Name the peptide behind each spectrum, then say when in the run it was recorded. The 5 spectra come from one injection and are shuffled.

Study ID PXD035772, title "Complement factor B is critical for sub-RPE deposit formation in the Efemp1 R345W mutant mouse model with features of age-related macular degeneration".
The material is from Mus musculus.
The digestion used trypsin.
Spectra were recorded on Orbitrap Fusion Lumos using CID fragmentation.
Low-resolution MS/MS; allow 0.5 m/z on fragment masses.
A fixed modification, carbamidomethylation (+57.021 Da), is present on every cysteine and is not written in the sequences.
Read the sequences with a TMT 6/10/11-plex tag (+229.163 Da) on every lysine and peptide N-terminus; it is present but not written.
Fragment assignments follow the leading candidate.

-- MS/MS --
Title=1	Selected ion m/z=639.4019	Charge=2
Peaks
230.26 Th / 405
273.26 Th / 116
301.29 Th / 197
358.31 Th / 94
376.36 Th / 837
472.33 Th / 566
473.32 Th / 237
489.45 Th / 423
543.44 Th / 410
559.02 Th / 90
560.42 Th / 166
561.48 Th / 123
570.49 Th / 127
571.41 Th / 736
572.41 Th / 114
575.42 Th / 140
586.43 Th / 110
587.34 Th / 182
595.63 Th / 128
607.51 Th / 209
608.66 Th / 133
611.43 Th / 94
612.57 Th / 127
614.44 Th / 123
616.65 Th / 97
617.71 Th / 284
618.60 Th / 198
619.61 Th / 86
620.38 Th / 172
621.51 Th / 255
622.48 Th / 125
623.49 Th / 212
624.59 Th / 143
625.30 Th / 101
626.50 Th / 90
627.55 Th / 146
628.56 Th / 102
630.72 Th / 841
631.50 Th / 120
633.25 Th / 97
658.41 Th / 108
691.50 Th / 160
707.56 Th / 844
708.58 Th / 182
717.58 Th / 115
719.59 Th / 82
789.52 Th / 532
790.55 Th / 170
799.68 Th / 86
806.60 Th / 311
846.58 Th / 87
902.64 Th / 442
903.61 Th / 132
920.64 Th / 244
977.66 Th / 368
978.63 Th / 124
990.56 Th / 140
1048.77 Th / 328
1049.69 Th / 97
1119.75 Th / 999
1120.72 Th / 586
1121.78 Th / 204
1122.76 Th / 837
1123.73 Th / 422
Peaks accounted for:
| m/z | ion |
|---|---|
| 376.36 | y1 +K |
| 489.45 | y2 +L |
| 707.56 | y4 +AF |
| 806.60 | y5 +V |
| 920.64 | y6 +N |
| 977.66 | y7 +G |
| 301.29 | b1 +A |
| 358.31 | b2 +G |
| 472.33 | b3 +N |
| 571.41 | b4 +V |
| 789.52 | b6 +AF |
| 902.64 | b7 +L |
| 273.26 | a1 |
| 614.44 | a5 |
| 630.72 | parent-H2O^2+ |
| 473.32 | b3 isotope |
| 572.41 | b4 isotope |
| 708.58 | y4 isotope |
| 790.55 | b6 isotope |
| 978.63 | y7 isotope |
Potential peptides: {"AGNVAFLK": 0.98}
Elution time: 124.6 minutes

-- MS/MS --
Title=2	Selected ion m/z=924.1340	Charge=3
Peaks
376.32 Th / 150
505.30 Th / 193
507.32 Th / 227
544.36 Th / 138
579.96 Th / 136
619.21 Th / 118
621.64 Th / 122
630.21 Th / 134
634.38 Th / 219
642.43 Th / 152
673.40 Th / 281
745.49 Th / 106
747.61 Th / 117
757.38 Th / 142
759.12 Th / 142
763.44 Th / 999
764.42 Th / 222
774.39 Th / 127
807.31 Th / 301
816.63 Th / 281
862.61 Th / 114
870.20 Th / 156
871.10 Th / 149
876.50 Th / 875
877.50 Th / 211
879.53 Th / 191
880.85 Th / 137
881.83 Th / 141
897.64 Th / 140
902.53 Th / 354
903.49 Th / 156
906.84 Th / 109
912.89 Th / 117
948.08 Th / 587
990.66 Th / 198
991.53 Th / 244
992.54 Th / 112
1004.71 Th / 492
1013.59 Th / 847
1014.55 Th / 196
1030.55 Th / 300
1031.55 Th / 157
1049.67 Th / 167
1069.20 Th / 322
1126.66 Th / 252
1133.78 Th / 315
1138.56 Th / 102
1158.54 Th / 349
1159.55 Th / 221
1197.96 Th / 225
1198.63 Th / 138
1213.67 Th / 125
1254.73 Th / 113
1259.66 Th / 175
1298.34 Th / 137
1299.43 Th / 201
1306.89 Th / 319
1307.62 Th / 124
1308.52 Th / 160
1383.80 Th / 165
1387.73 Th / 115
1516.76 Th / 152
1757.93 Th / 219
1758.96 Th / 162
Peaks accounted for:
| m/z | ion |
|---|---|
| 376.32 | y1 +K |
| 505.30 | y2 +E |
| 634.38 | y3 +E |
| 763.44 | y4 +E |
| 876.50 | y5 +I |
| 1013.59 | y6 +H |
| 507.32 | y6^2+ |
| 1126.66 | y7 +L |
| 1254.73 | y8 +Q |
| 1383.80 | y9 +E |
| 807.31 | y11^2+ +TQ |
| 1049.67 | y15^2+ |
| 1213.67 | y18^2+ +AQE |
| 544.36 | b3 +DAQ |
| 673.40 | b4 +E |
| 774.39 | b5 +T |
| 902.53 | b6 +Q |
| 1030.55 | b7 +Q |
| 1158.54 | b8 +Q |
| 579.96 | b8^2+ |
| 1259.66 | b9 +T |
| 630.21 | b9^2+ |
| 1387.73 | b10 +Q |
| 1516.76 | b11 +E |
| 759.12 | b11^2+ |
| 1757.93 | b13 +QL |
| 879.53 | b13^2+ |
| 948.08 | b14^2+ +H |
| 1004.71 | b15^2+ +I |
| 1069.20 | b16^2+ +E |
| 1133.78 | b17^2+ +E |
| 1197.96 | b18^2+ +E |
| 745.49 | y4-H2O |
| 747.61 | y10-H2O^2+ |
| 757.38 | b5-NH3 |
| 764.42 | y4 isotope |
| 877.50 | y5 isotope |
| 903.49 | b6 isotope |
| 1014.55 | y6 isotope |
| 1031.55 | b7 isotope |
| 1159.55 | b8 isotope |
| 1758.96 | b13 isotope |
Potential peptides: {"DAQETQQQTQEQLHIEEEK": 0.99}
Elution time: 85.8 minutes

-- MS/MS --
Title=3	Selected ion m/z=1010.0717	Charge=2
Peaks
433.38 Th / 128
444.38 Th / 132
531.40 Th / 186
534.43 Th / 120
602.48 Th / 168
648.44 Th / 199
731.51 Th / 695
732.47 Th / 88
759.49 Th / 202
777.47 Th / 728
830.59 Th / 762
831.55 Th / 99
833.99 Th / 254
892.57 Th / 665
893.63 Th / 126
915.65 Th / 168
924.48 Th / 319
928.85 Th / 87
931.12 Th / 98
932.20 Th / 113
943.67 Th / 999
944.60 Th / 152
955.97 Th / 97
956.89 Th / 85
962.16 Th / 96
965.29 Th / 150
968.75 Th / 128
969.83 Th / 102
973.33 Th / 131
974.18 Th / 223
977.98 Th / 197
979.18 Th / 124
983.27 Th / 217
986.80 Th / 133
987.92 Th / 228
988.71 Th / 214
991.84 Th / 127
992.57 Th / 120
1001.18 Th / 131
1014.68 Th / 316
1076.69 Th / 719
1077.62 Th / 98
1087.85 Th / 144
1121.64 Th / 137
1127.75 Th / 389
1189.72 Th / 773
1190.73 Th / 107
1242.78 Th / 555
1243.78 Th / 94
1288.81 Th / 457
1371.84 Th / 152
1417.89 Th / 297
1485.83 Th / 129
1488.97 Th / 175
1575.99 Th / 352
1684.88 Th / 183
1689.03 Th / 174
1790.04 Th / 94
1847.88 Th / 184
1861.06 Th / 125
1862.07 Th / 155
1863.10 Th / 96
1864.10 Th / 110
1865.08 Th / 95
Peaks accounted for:
| m/z | ion |
|---|---|
| 433.38 | y2 +GK |
| 534.43 | y3 +T |
| 648.44 | y4 +N |
| 777.47 | y5 +E |
| 892.57 | y6 +D |
| 1076.69 | y8 +AI |
| 1189.72 | y9 +L |
| 1288.81 | y10 +V |
| 1417.89 | y11 +E |
| 1488.97 | y12 +A |
| 1575.99 | y13 +S |
| 1689.03 | y14 +I |
| 444.38 | b2 +TI |
| 531.40 | b3 +S |
| 602.48 | b4 +A |
| 731.51 | b5 +E |
| 830.59 | b6 +V |
| 943.67 | b7 +L |
| 1014.68 | b8 +A |
| 1127.75 | b9 +I |
| 1242.78 | b10 +D |
| 1371.84 | b11 +E |
| 1485.83 | b12 +N |
| 759.49 | y5-H2O |
| 915.65 | a7 |
| 1001.18 | parent-H2O^2+ |
| 732.47 | b5 isotope |
| 831.55 | b6 isotope |
| 893.63 | y6 isotope |
| 944.60 | b7 isotope |
| 1077.62 | y8 isotope |
| 1190.73 | y9 isotope |
| 1243.78 | b10 isotope |
Potential peptides: {"TISAEVLAIDENTGK": 0.99}
Elution time: 166.8 minutes

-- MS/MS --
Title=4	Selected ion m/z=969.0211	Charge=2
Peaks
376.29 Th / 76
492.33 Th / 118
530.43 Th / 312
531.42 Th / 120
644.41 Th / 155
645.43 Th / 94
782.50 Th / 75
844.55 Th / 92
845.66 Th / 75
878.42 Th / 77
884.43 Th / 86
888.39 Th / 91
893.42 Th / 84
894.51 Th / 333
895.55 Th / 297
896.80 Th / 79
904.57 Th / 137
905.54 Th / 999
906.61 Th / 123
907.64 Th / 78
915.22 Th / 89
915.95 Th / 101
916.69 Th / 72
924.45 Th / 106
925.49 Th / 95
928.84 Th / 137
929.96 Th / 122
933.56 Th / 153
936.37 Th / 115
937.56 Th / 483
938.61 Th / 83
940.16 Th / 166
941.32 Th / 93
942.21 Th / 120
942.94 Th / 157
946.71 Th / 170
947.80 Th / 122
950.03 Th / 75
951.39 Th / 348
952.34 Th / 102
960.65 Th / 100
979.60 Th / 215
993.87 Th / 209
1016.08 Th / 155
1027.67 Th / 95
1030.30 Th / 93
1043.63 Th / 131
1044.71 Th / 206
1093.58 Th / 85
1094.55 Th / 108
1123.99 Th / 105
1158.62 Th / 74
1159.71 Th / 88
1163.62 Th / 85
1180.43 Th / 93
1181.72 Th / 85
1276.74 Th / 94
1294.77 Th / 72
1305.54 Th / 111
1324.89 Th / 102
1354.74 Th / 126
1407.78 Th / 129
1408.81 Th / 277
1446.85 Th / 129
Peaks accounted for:
| m/z | ion |
|---|---|
| 376.29 | y1 +K |
| 530.43 | y3 +PG |
| 644.41 | y4 +N |
| 844.55 | y6 +SI |
| 1043.63 | y8 +QA |
| 1158.62 | y9 +D |
| 492.33 | b2 +FD |
| 894.51 | b6 |
| 1093.58 | b8 +QA |
| 1407.78 | b11 +SIN |
| 1163.62 | b9-NH3 |
| 1276.74 | b10-NH3 |
| 531.42 | y3 isotope |
Potential peptides: {"FDTSVDQASINPGK": 0.99}
Elution time: 124.4 minutes

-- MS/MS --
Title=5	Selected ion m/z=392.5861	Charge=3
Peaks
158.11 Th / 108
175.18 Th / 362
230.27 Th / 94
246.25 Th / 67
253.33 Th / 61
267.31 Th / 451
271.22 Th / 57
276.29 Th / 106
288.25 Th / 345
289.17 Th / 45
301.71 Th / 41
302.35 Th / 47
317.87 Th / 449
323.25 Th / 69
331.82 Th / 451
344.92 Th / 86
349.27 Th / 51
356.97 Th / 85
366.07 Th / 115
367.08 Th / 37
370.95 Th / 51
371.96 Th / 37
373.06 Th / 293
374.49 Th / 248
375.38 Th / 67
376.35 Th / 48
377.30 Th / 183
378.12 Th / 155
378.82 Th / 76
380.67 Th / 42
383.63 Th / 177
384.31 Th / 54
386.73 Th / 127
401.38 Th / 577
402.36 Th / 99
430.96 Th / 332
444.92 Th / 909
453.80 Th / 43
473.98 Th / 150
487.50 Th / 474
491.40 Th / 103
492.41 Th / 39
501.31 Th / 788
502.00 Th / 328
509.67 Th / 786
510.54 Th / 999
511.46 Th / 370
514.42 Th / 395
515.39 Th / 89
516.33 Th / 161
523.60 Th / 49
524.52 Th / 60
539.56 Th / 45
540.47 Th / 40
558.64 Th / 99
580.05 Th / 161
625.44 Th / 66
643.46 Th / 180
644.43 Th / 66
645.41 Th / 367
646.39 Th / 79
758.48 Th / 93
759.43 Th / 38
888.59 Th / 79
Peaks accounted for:
| m/z | ion |
|---|---|
| 175.18 | y1 +R |
| 288.25 | y2 +L |
| 401.38 | y3 +L |
| 514.42 | y4 +I |
| 643.46 | y5 +E |
| 377.30 | b1 +F |
| 331.82 | b3^2+ +RE |
| 888.59 | b5 +IL |
| 444.92 | b5^2+ |
| 501.31 | b6^2+ +L |
| 158.11 | y1-NH3 |
| 271.22 | y2-NH3 |
| 384.31 | y3-NH3 |
| 625.44 | y5-H2O |
| 516.33 | b2-NH3 |
| 645.41 | b3-NH3 |
| 758.48 | b4-NH3 |
| 349.27 | a1 |
| 267.31 | b2^2+ or y6^3+ |
| 386.73 | parent-H2O^3+ |
| 402.36 | y3 isotope |
| 646.39 | b3-NH3 isotope |
| 759.43 | b4-NH3 isotope |
Potential peptides: {"FREILLR": 0.99}
Elution time: 117.5 minutes